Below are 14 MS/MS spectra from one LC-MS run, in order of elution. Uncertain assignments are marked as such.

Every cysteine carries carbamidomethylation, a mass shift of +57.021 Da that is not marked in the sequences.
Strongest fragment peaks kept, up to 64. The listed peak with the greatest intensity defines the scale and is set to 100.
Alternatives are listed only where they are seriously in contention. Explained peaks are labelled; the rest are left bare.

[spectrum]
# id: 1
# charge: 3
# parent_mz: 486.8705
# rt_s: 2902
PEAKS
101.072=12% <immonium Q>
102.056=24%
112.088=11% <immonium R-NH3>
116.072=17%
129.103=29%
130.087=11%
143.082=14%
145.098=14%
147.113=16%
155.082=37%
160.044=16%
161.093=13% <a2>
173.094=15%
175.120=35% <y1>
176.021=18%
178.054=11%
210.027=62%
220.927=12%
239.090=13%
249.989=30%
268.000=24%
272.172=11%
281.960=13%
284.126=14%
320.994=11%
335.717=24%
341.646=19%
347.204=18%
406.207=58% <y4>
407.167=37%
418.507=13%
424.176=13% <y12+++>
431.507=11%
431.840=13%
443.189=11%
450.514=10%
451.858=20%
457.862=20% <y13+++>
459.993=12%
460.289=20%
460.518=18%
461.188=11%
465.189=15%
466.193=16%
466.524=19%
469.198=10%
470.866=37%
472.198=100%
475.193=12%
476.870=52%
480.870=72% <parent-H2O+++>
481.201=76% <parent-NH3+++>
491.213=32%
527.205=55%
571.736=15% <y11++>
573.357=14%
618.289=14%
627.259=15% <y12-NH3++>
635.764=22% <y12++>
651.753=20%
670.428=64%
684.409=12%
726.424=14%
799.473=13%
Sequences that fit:
1. STQGQGLMPDGSSR with a calcium ion in place of two protons (+37.947 Da); the site is not settled	long shot

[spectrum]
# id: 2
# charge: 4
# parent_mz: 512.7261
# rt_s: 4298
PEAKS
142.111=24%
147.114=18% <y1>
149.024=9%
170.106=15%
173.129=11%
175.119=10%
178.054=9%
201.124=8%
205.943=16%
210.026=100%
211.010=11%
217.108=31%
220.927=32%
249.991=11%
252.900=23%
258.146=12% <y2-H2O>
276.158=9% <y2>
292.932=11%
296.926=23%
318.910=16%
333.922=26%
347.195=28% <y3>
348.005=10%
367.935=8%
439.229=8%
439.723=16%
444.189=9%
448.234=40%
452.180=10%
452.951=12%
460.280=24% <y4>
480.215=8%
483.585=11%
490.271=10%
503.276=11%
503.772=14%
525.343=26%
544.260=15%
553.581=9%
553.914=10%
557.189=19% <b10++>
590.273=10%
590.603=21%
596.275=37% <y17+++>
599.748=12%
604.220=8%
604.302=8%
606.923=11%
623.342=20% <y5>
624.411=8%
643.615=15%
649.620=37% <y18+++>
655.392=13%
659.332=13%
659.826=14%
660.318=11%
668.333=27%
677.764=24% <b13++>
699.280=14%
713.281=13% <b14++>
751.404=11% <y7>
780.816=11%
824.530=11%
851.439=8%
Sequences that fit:
1. TCGRDDQQGGIAGAYLAEK with a calcium ion in place of two protons (+37.947 Da); the site is not settled	very likely

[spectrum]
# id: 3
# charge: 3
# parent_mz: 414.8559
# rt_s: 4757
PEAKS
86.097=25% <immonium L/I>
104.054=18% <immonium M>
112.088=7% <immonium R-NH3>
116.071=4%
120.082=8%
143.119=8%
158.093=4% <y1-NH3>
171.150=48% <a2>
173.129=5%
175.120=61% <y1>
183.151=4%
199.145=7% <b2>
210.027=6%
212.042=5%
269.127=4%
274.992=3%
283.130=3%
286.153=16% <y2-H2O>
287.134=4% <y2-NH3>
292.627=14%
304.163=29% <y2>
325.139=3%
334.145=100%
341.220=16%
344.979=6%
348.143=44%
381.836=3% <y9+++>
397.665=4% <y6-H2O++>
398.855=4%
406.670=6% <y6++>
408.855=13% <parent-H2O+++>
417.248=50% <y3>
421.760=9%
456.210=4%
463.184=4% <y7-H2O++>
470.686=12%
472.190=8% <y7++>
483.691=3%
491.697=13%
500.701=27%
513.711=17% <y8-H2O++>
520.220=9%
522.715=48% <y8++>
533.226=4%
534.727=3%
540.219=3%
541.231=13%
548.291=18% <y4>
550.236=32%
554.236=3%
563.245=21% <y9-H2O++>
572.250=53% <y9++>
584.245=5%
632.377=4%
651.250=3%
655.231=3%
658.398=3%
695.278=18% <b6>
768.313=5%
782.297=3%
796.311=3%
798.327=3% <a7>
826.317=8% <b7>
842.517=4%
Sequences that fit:
1. VVTMPEMIER with a calcium ion in place of two protons (+37.947 Da) (unlocalised)	very likely

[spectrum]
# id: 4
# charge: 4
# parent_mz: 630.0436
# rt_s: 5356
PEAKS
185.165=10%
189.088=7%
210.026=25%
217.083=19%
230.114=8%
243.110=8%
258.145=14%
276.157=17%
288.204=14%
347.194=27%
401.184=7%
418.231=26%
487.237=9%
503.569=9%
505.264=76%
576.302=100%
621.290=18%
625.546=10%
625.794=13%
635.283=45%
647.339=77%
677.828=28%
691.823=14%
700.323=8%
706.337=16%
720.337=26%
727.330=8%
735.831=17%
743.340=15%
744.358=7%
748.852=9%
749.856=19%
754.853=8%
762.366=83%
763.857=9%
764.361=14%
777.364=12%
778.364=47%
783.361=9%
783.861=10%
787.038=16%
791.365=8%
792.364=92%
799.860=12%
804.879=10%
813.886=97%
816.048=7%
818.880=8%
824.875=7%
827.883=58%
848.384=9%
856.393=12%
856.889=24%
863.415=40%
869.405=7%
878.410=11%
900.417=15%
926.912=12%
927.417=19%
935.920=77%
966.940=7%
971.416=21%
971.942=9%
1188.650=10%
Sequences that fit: unassigned

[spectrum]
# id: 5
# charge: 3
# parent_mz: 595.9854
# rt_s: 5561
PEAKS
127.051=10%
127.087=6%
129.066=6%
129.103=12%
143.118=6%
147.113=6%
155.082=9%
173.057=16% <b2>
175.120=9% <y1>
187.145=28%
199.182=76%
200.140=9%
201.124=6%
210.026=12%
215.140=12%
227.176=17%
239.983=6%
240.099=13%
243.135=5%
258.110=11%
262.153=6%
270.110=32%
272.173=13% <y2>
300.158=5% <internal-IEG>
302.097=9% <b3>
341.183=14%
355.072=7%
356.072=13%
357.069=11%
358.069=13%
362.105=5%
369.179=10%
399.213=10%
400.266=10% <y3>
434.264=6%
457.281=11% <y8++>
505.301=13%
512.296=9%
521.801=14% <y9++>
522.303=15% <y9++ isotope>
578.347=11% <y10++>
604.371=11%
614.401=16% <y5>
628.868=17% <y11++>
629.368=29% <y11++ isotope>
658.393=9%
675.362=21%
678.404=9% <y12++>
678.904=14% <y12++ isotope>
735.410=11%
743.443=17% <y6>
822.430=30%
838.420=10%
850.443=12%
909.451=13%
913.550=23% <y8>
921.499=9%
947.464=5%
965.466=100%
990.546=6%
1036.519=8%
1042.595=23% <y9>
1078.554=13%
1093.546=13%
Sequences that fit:
1. GDEQVTIEGLETIKPR picked at isotope +1	near certain
Molecular formula: C76H129N21O28; Backbone bonds with an ion: 12 of 15; Residues whose order the peaks leave open: G1-D2, G9-L10, T12-I13

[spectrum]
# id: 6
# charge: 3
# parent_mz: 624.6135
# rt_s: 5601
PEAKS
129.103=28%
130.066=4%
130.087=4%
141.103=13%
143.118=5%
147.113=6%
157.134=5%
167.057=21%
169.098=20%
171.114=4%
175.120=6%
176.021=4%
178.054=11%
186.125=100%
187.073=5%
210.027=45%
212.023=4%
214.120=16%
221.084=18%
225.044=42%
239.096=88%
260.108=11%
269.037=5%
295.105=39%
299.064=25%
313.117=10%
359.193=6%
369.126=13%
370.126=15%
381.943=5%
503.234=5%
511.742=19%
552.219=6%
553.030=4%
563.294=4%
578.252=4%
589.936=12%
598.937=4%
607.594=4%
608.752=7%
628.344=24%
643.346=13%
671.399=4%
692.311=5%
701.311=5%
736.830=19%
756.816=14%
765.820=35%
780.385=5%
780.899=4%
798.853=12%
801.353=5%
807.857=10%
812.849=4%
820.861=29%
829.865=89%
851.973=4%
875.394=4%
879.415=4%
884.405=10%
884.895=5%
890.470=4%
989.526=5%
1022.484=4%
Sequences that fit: no reliable match

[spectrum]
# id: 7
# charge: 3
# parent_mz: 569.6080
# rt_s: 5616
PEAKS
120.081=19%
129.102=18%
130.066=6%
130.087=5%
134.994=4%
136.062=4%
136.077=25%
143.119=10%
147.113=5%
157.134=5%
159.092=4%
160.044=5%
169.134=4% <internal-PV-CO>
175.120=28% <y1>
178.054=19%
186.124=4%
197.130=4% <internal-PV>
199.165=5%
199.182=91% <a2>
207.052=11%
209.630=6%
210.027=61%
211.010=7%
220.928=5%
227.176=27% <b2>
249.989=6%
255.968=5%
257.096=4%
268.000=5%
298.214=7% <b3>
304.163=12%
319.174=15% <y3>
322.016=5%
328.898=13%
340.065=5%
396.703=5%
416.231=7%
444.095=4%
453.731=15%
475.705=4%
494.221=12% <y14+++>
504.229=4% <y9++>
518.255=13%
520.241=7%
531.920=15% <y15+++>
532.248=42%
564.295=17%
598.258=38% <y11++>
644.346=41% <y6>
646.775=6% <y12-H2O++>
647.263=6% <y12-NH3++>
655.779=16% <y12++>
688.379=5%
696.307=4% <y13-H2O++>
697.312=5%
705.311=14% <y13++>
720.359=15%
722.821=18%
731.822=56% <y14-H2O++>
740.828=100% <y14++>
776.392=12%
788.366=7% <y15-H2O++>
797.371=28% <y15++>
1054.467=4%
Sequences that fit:
1. LIAVDGMPVEPVEGSR with a calcium ion in place of two protons (+37.947 Da) (unlocalised)	very likely

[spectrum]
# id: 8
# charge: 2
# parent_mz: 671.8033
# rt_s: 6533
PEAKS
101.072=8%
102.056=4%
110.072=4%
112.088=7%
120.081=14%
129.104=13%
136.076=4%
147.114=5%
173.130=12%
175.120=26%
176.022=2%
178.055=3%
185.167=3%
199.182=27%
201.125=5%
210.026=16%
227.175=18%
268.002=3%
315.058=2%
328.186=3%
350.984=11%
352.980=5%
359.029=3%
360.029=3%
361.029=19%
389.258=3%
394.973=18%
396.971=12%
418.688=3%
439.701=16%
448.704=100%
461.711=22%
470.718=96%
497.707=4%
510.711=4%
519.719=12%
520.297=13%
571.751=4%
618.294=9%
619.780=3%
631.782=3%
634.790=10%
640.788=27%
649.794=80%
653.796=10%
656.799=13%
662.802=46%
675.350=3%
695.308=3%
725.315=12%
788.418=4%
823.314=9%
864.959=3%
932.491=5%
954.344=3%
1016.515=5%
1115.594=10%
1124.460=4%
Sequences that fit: no reliable match

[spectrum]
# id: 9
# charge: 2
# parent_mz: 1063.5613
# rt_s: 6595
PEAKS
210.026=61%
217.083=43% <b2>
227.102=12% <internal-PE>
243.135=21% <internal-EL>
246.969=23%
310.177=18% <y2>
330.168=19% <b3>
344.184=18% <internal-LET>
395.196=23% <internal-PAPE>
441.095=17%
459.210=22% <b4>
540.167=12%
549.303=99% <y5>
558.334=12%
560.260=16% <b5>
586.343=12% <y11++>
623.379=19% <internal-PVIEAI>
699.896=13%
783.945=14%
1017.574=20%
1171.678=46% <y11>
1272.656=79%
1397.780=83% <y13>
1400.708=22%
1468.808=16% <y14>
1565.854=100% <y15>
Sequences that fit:
1. SELETPAPEPVIEAIPAAYK picked at isotope +1	very likely
Molecular formula: C97H153N21O32; Backbone bonds with an ion: 9 of 19; Residues whose order the peaks leave open: S1-E2, P8-E9, P10-I15, P16-A18, Y19-K20

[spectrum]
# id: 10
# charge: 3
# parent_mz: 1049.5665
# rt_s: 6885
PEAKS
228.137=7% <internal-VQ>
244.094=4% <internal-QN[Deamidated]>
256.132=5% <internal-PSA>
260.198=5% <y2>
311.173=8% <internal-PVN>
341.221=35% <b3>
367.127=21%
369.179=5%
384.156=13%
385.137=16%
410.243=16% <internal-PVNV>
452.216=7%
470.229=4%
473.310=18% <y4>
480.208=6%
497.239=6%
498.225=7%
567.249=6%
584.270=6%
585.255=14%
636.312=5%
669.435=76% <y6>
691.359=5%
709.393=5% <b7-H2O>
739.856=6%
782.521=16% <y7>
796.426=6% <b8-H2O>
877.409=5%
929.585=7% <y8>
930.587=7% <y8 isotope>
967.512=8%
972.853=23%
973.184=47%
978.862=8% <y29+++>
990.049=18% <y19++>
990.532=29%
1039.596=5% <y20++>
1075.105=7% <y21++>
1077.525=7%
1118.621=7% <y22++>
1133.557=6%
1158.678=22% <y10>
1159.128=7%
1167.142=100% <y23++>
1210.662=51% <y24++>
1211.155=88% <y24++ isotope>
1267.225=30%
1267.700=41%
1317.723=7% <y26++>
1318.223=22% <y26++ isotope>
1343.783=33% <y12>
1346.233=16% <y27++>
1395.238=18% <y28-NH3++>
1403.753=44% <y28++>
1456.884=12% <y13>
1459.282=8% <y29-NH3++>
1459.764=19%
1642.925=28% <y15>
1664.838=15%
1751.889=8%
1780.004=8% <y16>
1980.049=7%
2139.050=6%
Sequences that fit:
1. LVQN[Deamidated]GTLSPSAVGAAHGEIGQTQFLPVNVLK	very likely
Molecular formula: C140H228N38O44; Backbone bonds with an ion: 20 of 30; Residues whose order the peaks leave open: L1-V2, T6-L7, G13-A15, G17-E18, G20-Q21, T22-Q23, P26-V27, N28-V29, L30-K31

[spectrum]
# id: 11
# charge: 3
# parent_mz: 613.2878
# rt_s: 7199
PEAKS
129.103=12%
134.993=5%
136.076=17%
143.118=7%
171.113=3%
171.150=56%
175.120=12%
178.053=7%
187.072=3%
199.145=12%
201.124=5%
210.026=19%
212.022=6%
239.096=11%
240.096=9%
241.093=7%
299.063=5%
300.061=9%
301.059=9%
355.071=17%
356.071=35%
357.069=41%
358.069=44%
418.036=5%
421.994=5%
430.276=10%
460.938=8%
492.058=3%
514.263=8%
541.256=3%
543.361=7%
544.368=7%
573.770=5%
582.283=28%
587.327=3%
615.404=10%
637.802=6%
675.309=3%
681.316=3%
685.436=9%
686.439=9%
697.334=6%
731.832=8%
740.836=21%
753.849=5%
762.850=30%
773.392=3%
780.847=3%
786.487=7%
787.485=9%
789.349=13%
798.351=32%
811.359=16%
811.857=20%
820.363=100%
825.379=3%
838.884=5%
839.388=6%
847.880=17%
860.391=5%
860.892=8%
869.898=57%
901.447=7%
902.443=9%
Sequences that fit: not identified

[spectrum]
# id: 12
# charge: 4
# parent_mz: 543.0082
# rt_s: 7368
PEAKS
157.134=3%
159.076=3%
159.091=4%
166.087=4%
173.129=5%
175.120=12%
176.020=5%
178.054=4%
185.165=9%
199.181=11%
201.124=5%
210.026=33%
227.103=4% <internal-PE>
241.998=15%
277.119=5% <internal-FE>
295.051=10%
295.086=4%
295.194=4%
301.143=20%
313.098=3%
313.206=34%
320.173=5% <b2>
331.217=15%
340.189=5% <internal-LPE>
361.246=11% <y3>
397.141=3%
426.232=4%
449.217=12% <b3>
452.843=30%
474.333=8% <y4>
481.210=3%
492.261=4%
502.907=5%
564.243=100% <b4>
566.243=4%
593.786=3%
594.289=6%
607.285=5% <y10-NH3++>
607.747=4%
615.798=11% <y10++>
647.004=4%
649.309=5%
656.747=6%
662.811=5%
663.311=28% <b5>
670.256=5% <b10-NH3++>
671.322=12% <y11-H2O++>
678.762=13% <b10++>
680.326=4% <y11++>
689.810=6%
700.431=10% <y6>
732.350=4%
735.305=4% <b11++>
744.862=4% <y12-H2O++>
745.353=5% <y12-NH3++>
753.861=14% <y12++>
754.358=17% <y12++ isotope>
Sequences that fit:
1. RYEDVFEYTDLPEITLK and a calcium ion in place of two protons (+37.947 Da), position not fixed by the fragments	very likely

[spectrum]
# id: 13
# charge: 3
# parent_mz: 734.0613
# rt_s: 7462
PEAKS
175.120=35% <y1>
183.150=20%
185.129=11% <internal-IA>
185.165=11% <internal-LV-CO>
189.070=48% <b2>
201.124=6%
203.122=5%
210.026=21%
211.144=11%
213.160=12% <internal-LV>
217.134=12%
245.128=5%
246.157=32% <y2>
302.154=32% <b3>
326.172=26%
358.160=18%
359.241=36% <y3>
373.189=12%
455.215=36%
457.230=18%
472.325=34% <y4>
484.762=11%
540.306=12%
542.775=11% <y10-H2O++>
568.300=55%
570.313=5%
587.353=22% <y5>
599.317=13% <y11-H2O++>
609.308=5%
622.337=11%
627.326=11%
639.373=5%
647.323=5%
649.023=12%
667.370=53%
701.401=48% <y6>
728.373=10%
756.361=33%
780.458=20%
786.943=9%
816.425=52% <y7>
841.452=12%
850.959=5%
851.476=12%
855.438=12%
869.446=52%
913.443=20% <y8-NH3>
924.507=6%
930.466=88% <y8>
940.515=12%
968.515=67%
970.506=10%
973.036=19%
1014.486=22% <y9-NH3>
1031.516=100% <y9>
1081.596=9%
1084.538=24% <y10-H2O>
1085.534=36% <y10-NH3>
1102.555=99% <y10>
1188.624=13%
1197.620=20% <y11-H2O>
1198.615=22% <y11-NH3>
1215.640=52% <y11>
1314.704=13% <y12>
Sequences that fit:
1. MGLP[Oxidation]IDQLVIATNDNDILAR picked at isotope +2	very likely
2. M[Oxidation]GLPIDQLVIATNDNDILAR picked at isotope +2	long shot
Molecular formula: C94H160N26O32S; Backbone bonds with an ion: 14 of 19; Residues whose order the peaks leave open: M1-G2, P4-L8

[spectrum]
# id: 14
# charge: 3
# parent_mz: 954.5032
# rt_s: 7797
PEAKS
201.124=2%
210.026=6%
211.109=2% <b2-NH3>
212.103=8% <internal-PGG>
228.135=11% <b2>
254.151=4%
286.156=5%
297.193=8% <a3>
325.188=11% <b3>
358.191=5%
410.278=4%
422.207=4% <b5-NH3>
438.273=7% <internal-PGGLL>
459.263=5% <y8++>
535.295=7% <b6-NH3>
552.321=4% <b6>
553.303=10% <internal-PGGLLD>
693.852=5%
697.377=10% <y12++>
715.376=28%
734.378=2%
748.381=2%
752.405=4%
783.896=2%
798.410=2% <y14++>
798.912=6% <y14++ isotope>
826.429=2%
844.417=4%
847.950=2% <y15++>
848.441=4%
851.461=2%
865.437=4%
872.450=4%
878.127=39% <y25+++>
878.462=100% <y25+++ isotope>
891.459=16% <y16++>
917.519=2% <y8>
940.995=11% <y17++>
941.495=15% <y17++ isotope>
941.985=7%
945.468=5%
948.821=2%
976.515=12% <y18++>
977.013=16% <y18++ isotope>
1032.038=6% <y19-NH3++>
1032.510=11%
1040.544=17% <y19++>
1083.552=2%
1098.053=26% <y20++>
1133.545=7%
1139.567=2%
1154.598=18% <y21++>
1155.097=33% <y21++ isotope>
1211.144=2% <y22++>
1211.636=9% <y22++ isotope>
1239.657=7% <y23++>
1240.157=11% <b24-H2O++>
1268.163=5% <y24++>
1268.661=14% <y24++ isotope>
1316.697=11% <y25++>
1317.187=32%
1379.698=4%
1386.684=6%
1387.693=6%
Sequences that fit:
1. LNPGGLLDQAVSVSDTFLDRGEIVSTR picked at isotope +2	near certain
Molecular formula: C123H203N35O43; Backbone bonds with an ion: 14 of 26; Residues whose order the peaks leave open: L1-N2, S14-D15, T16-D19, R20-R27

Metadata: For digestion, trypsin was used. Mass spectrometer used: Q Exactive.